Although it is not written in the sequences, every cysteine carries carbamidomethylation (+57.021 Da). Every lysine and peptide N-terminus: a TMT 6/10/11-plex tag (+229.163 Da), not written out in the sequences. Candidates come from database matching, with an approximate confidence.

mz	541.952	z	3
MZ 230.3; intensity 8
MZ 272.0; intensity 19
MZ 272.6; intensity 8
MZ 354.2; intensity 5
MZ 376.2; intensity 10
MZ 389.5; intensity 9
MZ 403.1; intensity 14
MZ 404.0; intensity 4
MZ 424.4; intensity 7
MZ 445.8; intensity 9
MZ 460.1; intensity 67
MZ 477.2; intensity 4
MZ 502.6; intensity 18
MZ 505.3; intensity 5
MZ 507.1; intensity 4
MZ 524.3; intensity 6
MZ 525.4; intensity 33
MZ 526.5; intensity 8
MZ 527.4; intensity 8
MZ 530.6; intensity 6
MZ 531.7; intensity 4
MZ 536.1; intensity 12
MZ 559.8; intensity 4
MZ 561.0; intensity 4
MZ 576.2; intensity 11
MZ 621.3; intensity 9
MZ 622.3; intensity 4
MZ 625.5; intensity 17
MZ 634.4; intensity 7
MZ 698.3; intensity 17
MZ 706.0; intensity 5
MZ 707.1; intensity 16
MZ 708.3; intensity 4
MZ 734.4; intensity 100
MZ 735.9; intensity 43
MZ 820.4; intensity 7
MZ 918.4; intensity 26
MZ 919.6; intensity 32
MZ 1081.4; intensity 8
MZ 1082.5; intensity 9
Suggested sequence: FLMPEAYPSSPR (0.99)
Mods: only the fixed ones
Formula: C72[13C]4H115N16[15N]O20S
Calculated mass: 1622.8330 Da
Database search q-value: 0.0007
Peak annotations:
460.1: b6++
918.4: b6
272.0: y2
502.6: y9++
536.1: precursor-H2O+++
621.3: b3
389.5: y7++
1081.4: b7
622.3: b3 M+1

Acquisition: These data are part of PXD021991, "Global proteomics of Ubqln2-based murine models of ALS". Organisms in this study: Homo sapiens and Mus musculus. Urea lysis, reduction/alkylation, methanol-chloroform precipitation, LysC/trypsin digestion, TMT10-plex labelling, basic-pH reversed-phase fractionation (12 fractions), nanoLC C18 with SPS-MS3 on an Orbitrap Fusion. The sample: material: hippocampus; tmt channels: Ubqln2 knockout and wild type littermates mixed; method: TMT10-plex SPS-MS3, Orbitrap Fusion; fraction: 4. Protein digestion was performed with trypsin. Fragmentation was done with CID. The fragment scans are low resolution (about ±0.5 m/z).